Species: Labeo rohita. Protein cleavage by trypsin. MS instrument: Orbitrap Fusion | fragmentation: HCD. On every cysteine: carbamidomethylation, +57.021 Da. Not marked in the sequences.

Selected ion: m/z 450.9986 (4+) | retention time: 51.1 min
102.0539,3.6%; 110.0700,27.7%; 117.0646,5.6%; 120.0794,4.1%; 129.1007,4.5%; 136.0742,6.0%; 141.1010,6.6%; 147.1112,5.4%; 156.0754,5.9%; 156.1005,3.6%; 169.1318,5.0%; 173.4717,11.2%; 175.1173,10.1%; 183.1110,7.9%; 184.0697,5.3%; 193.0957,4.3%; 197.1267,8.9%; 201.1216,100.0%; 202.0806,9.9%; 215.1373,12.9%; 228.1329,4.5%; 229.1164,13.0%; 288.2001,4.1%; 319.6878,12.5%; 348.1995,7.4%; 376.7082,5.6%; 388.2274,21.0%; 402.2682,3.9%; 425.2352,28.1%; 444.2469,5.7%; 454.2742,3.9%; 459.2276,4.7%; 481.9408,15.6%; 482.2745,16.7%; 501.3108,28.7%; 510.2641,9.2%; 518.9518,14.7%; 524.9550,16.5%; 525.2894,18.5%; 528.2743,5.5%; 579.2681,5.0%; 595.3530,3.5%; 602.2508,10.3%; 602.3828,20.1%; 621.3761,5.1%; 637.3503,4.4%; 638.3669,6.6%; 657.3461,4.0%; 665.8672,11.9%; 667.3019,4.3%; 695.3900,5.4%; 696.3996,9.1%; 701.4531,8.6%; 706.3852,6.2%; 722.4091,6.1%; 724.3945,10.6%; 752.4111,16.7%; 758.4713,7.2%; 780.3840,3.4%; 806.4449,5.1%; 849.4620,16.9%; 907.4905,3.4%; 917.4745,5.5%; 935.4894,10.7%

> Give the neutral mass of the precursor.
1799.965 Da [(m/z − 1.00728) × 4].

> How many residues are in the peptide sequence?
16 amino acid residues.

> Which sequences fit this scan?
DLEIERPVPGGHINVR
Estimated probability: 0.99

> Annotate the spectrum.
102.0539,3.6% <imm(E)>; 110.0700,27.7% <imm(H)>; 117.0646,5.6% <unassigned>; 120.0794,4.1% <unassigned>; 129.1007,4.5% <unassigned>; 136.0742,6.0% <unassigned>; 141.1010,6.6% <unassigned>; 147.1112,5.4% <unassigned>; 156.0754,5.9% <unassigned>; 156.1005,3.6% <unassigned>; 169.1318,5.0% <internal PV-CO>; 173.4717,11.2% <unassigned>; 175.1173,10.1% <y1>; 183.1110,7.9% <unassigned>; 184.0697,5.3% <unassigned>; 193.0957,4.3% <unassigned>; 197.1267,8.9% <internal PV>; 201.1216,100.0% <a2>; 202.0806,9.9% <unassigned>; 215.1373,12.9% <unassigned>; 228.1329,4.5% <internal IN>; 229.1164,13.0% <b2>; 288.2001,4.1% <unassigned>; 319.6878,12.5% <y5²⁺>; 348.1995,7.4% <y6²⁺>; 376.7082,5.6% <y7²⁺>; 388.2274,21.0% <y3>; 402.2682,3.9% <unassigned>; 425.2352,28.1% <y8²⁺>; 444.2469,5.7% <y12³⁺>; 454.2742,3.9% <unassigned>; 459.2276,4.7% <unassigned>; 481.9408,15.6% <y13³⁺>; 482.2745,16.7% <y13³⁺ iso1>; 501.3108,28.7% <y4>; 510.2641,9.2% <unassigned>; 518.9518,14.7% <unassigned>; 524.9550,16.5% <y14³⁺>; 525.2894,18.5% <y14³⁺ iso1>; 528.2743,5.5% <internal EIER>; 579.2681,5.0% <unassigned>; 595.3530,3.5% <unassigned>; 602.2508,10.3% <unassigned>; 602.3828,20.1% <unassigned>; 621.3761,5.1% <unassigned>; 637.3503,4.4% <unassigned>; 638.3669,6.6% <y5>; 657.3461,4.0% <y12-NH3²⁺>; 665.8672,11.9% <y12²⁺>; 667.3019,4.3% <unassigned>; 695.3900,5.4% <y6>; 696.3996,9.1% <unassigned>; 701.4531,8.6% <unassigned>; 706.3852,6.2% <unassigned>; 722.4091,6.1% <y13²⁺>; 724.3945,10.6% <unassigned>; 752.4111,16.7% <y7>; 758.4713,7.2% <unassigned>; 780.3840,3.4% <unassigned>; 806.4449,5.1% <unassigned>; 849.4620,16.9% <y8>; 907.4905,3.4% <unassigned>; 917.4745,5.5% <unassigned>; 935.4894,10.7% <unassigned>